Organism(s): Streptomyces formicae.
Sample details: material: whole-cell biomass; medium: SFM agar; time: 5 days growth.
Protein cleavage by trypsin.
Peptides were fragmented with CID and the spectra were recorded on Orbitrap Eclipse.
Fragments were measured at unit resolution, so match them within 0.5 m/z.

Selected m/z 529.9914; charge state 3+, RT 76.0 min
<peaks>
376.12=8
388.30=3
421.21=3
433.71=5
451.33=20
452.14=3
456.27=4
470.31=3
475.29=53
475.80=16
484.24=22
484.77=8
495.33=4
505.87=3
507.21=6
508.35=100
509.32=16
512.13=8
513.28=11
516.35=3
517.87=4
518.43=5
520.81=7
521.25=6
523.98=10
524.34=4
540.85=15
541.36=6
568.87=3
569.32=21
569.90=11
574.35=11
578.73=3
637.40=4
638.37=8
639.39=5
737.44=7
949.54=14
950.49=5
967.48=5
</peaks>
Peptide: [+304.2071]-GIVYETIGK[+304.2071]
Confidence: 0.50
Other candidates: [+304.2071]-GIVYETLGK[+304.2071] (0.50)
Fragment assignments under the best match:
- 508.35: y2
- 475.29: b2
- 484.24: b6^2+
- 569.32: b8^2+
- 451.33: y1
- 509.32: y2 isotope
- 540.85: b7^2+
- 949.54: b6-H2O
- 574.35: b3
- 523.98: p-H2O^3+
- 737.44: b4
- 433.71: b5^2+
- 950.49: b6-H2O isotope
- 967.48: b6
- 452.14: y1 isotope